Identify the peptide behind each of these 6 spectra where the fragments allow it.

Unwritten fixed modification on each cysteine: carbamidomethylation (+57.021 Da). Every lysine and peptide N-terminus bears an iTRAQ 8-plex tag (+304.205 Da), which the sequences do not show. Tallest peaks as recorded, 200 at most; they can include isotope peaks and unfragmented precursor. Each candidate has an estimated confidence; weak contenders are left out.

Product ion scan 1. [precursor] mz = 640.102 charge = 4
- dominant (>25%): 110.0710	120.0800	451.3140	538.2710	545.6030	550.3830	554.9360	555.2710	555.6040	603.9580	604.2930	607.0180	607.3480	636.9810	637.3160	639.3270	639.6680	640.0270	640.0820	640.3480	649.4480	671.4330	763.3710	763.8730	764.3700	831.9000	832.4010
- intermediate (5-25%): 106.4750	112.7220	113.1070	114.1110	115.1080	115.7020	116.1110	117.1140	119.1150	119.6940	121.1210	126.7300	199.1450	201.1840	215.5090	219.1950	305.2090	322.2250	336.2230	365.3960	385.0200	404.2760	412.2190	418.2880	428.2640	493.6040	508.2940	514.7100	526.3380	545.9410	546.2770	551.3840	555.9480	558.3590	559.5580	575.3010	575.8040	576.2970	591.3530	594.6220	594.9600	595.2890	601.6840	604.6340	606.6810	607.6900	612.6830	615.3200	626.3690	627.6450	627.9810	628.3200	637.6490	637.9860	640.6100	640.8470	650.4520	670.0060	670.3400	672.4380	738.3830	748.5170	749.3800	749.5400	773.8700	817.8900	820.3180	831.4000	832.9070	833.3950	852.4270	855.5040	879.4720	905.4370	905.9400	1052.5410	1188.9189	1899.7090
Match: SVLDNYRDEEHFVVVK [90%]
Calculated monoisotopic mass: 2556.3798 Da
Share of listed intensity explained: 51%
Backbone bonds with an ion: 6 of 15
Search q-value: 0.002
Order not shown by the fragments: S1-E10
Explained peaks:
110.0710: immonium H
113.1070: reporter
114.1110: reporter
115.1080: reporter
116.1110: reporter
117.1140: reporter
119.1150: reporter
121.1210: reporter
199.1450: internal VV
305.2090: cleaved tag
451.3140: y1
550.3830: y2
551.3840: y2 isotope
554.9360: b11(3+)
555.2710: b11(3+) isotope
555.6040: b11(3+) 2nd isotope
603.9580: b12(3+)
604.2930: b12(3+) isotope
636.9810: b13(3+)
637.3160: b13(3+) isotope
637.6490: b13(3+) 2nd isotope
637.9860: b13(3+) 3rd isotope
649.4480: y3
650.4520: y3 isotope
670.0060: b14(3+)
670.3400: b14(3+) isotope
748.5170: y4
763.3710: b10(2+)
763.8730: b10(2+) isotope
764.3700: b10(2+) 2nd isotope
831.9000: b11(2+)
832.4010: b11(2+) isotope
832.9070: b11(2+) 2nd isotope
905.4370: b12(2+)
905.9400: b12(2+) isotope

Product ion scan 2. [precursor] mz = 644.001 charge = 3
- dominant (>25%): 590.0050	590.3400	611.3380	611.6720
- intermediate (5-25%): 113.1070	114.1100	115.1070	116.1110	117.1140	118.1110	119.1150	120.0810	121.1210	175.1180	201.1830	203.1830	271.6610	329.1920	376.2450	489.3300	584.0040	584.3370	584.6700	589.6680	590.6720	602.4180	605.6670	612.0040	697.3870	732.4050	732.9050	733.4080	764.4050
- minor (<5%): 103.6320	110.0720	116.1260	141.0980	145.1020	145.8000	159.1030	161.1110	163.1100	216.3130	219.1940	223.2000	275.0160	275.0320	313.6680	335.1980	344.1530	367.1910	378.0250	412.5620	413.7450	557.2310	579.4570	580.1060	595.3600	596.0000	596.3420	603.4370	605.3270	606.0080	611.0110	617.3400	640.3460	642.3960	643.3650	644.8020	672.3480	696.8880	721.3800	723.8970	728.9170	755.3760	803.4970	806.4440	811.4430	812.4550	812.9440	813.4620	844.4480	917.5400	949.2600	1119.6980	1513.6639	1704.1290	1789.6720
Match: ALLSNNLS(+79.97)TM(+15.99)RPGR [95%]; else ALLSNNLST(+79.97)M(+15.99)RPGR [5%]
Calculated monoisotopic mass: 1928.9810 Da
Share of listed intensity explained: 35%
Backbone bonds with an ion: 8 of 13
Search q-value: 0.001
Order not shown by the fragments: S4-N5, L7-S8, T9-R11, P12-G13
Explained peaks for the leading candidate:
113.1070: reporter
114.1100: reporter
115.1070: reporter
116.1110: reporter
117.1140: reporter
118.1110: reporter
119.1150: reporter
121.1210: reporter
175.1180: y1
329.1920: y3
367.1910: y6(2+)
376.2450: b1
489.3300: b2
602.4180: b3
611.3380: p-H3PO4(3+)
611.6720: p-H3PO4(3+) isotope
612.0040: p-H3PO4(3+) 2nd isotope
672.3480: y12-H3PO4(2+)
803.4970: b5
917.5400: b6

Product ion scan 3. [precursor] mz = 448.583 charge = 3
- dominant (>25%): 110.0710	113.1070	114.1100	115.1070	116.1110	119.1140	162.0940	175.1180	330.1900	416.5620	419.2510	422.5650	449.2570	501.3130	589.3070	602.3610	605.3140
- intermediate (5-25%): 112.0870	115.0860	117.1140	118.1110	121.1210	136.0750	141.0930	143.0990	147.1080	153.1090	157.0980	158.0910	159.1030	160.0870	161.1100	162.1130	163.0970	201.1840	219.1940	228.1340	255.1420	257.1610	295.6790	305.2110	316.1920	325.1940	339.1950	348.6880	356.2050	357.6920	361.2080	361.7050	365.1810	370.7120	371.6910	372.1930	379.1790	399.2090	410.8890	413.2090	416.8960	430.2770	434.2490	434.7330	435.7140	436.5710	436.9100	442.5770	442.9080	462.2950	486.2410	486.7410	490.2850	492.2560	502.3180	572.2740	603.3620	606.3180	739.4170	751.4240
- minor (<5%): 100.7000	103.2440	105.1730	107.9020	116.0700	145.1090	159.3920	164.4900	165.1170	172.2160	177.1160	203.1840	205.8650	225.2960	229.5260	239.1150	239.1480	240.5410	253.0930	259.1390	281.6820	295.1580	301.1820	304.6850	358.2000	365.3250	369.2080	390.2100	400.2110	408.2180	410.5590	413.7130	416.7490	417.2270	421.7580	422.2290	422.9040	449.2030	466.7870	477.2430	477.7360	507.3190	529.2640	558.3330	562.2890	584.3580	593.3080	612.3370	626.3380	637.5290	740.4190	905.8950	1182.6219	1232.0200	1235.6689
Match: NADHTAGVVR [99%]
Calculated monoisotopic mass: 1342.7260 Da
Share of listed intensity explained: 51%
Backbone bonds with an ion: 8 of 9
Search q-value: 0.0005
Order not shown by the fragments: none
Explained peaks:
110.0710: immonium H
112.0870: immonium R-NH3
113.1070: reporter
114.1100: reporter
115.1070: reporter
116.1110: reporter
117.1140: reporter
118.1110: reporter
119.1140: reporter
121.1210: reporter
157.0980: internal GV
158.0910: y1-NH3
175.1180: y1
228.1340: internal AGV
239.1150: internal HT
253.0930: internal DH
257.1610: y2-NH3
305.2110: cleaved tag
361.2080: y7-H2O(2+)
361.7050: y7-NH3(2+)
371.6910: b4(2+)
372.1930: b4(2+) isotope
413.2090: b5-H2O(2+)
413.7130: b5-H2O(2+) isotope
419.2510: b1
430.2770: y4
442.5770: p-H2O(3+)
442.9080: p-H2O(3+) isotope
462.2950: a2
477.2430: b7-H2O(2+)
477.7360: b7-NH3(2+)
486.2410: b7(2+)
490.2850: b2
501.3130: y5
502.3180: y5 isotope
584.3580: y6-H2O
602.3610: y6
603.3620: y6 isotope
605.3140: b3
606.3180: b3 isotope
739.4170: y7
740.4190: y7 isotope

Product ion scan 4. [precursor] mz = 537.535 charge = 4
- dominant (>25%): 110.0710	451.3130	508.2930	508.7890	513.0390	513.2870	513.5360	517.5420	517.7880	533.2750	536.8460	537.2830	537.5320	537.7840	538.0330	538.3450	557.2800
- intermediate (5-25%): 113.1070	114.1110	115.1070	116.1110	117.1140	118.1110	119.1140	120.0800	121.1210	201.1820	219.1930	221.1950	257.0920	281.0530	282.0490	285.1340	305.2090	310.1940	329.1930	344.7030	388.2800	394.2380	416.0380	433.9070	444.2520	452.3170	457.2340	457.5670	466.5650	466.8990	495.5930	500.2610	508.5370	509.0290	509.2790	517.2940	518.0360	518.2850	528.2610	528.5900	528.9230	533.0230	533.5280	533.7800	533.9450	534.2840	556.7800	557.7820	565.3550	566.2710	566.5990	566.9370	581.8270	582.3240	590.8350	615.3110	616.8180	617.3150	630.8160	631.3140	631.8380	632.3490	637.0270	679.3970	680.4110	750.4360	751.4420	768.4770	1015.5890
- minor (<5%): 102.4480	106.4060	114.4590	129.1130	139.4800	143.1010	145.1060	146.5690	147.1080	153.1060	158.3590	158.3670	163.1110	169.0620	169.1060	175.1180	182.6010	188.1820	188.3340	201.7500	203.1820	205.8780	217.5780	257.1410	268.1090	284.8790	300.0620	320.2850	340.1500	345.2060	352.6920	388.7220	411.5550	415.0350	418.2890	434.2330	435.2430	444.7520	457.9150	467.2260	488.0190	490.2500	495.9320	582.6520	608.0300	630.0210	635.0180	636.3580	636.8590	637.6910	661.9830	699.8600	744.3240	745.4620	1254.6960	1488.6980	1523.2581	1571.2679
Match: SARS(+79.97)VLDFHANNK [60%]; else S(+79.97)ARSVLDFHANNK [35%]
Explained peaks for the leading candidate:
110.0710: immonium H
113.1070: reporter
114.1110: reporter
115.1070: reporter
116.1110: reporter
117.1140: reporter
118.1110: reporter
119.1140: reporter
121.1210: reporter
129.1130: immonium R
285.1340: internal FH
305.2090: cleaved tag
310.1940: b3(2+)
344.7030: b4-H3PO4(2+)
345.2060: b4-H3PO4(2+) isotope
394.2380: b5-H3PO4(2+)
444.2520: y5(2+)
444.7520: y5(2+) isotope
451.3130: y1
452.3170: y1 isotope
466.5650: b9(3+)
466.8990: b9(3+) isotope
490.2500: b10(3+)
508.2930: b7-H3PO4(2+)
509.2790: y6-NH3(2+)
513.0390: p-H3PO4(4+)
513.2870: p-H3PO4(4+) isotope
513.5360: p-H3PO4(4+) 2nd isotope
517.7880: y6(2+)
518.2850: y6(2+) isotope
528.2610: b11(3+)
533.0230: p-H2O(4+)
533.2750: p-NH3(4+)
533.5280: p-NH3(4+) isotope
533.7800: p-NH3(4+) 2nd isotope
537.5320: p(4+)
537.7840: p(4+) isotope
538.0330: p(4+) 2nd isotope
557.2800: b7(2+)
557.7820: b7(2+) isotope
565.3550: y2
566.2710: b12(3+)
581.8270: b8-H3PO4(2+)
582.3240: b8-H3PO4(2+) isotope
630.8160: b8(2+)
631.3140: b8(2+) isotope
631.8380: y8(2+)
679.3970: y3
750.4360: y4
751.4420: y4 isotope
1015.5890: b7-H3PO4

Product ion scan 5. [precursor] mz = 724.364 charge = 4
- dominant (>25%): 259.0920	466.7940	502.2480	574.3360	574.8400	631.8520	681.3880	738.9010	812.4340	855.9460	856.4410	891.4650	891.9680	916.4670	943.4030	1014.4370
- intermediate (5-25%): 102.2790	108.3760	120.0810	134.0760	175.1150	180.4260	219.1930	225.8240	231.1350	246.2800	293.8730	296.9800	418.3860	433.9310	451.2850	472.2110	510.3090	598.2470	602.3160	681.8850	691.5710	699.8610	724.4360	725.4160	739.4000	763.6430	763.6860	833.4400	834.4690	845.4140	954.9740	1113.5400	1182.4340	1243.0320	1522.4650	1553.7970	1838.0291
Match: S(+79.97)IDDGAAVASFDVDGASPVEKR [99%]
Calculated monoisotopic mass: 2893.4320 Da
Share of listed intensity explained: 62%
Backbone bonds with an ion: 13 of 21
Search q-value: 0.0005
Order not shown by the fragments: I2-A6, G15-A16, P18-K21
Explained peaks:
175.1150: y1
466.7940: y5(2+)
472.2110: b1
510.3090: y6(2+)
574.3360: y8(2+)
574.8400: y8(2+) isotope
631.8520: y9(2+)
681.3880: y10(2+)
681.8850: y10(2+) isotope
699.8610: p-H3PO4(4+)
738.9010: y11(2+)
739.4000: y11(2+) isotope
812.4340: y12(2+)
845.4140: b6-H3PO4
855.9460: y13(2+)
856.4410: y13(2+) isotope
891.4650: y14(2+)
891.9680: y14(2+) isotope
916.4670: b7-H3PO4
943.4030: b6
1014.4370: b7

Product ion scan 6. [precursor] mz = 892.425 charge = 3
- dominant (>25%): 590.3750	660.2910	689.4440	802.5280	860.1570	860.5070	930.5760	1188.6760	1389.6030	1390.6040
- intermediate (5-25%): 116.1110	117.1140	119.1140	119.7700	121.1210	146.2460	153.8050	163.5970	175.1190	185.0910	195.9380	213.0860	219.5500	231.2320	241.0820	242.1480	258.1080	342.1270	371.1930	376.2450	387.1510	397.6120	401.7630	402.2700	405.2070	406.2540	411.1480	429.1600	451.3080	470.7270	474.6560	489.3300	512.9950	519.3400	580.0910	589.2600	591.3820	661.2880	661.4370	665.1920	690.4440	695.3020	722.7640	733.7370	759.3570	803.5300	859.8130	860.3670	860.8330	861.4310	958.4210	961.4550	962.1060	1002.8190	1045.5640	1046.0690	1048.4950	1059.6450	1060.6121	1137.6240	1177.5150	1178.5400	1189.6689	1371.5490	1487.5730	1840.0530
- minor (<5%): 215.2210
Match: TLAVLQEEPDESTTVAS(+79.97)DTER [99%]
Calculated monoisotopic mass: 2674.2529 Da
Share of listed intensity explained: 68%
Backbone bonds with an ion: 10 of 20
Order not shown by the fragments: P9-D18, T19-E20
Explained peaks:
116.1110: reporter
117.1140: reporter
119.1140: reporter
121.1210: reporter
175.1190: y1
185.0910: internal PD-CO
213.0860: internal PD
242.1480: internal LQ
258.1080: internal QE
342.1270: internal EPD
387.1510: internal QEE
405.2070: y3
406.2540: b1
429.1600: internal PDES
519.3400: b2
589.2600: y5-H3PO4
590.3750: b3
591.3820: b3 isotope
660.2910: y6-H3PO4
689.4440: b4
690.4440: b4 isotope
695.3020: y13-H3PO4(2+)
759.3570: y7-H3PO4
802.5280: b5
803.5300: b5 isotope
930.5760: b6
961.4550: y9-H3PO4
1048.4950: y10-H3PO4
1059.6450: b7
1177.5150: y11-H3PO4
1188.6760: b8
1189.6689: b8 isotope
1389.6030: y13-H3PO4
1390.6040: y13-H3PO4 isotope
1487.5730: y13

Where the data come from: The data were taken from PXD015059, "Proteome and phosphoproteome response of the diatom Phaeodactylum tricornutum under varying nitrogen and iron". Source organism: Phaeodactylum tricornutum. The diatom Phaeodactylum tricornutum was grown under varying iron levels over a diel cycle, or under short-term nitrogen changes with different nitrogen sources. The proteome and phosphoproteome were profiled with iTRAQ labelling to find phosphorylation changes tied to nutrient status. Enzymatic digestion was performed using trypsin. MS/MS acquired on LTQ Orbitrap Velos.